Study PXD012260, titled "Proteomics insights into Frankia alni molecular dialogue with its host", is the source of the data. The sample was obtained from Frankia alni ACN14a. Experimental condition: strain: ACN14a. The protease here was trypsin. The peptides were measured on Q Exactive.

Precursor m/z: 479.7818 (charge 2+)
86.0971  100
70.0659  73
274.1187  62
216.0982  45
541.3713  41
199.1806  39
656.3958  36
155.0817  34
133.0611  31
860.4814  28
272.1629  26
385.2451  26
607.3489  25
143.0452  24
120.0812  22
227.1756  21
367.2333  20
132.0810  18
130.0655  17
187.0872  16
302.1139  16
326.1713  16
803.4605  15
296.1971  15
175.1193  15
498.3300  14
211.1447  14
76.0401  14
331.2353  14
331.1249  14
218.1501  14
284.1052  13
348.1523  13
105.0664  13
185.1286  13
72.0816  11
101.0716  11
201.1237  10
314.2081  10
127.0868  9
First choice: ILSIAISQGG [0.95]
PTMs: none | Formula: C42H75N11O14 | Precursor error: -0.5 ppm | Intensity explained: 34% | Backbone bonds with an ion: 6 of 9 | Protein: Peptidyl-prolyl cis-trans isomerase B (PPIase B) (Rotamase B) (FRAAL2152, Q0RNT5) | Residues whose order the peaks leave open: I4-A5, S7-Q8
What each peak is: 76.0401 y1, 86.0971 imm(L/I), 101.0716 imm(Q), 133.0611 y2, 199.1806 a2, 227.1756 b2, 272.1629 int SIA, 296.1971 b3-18, 314.2081 b3, 331.1249 y4-17, 348.1523 y4, 385.2451 int LSIA, 498.3300 b5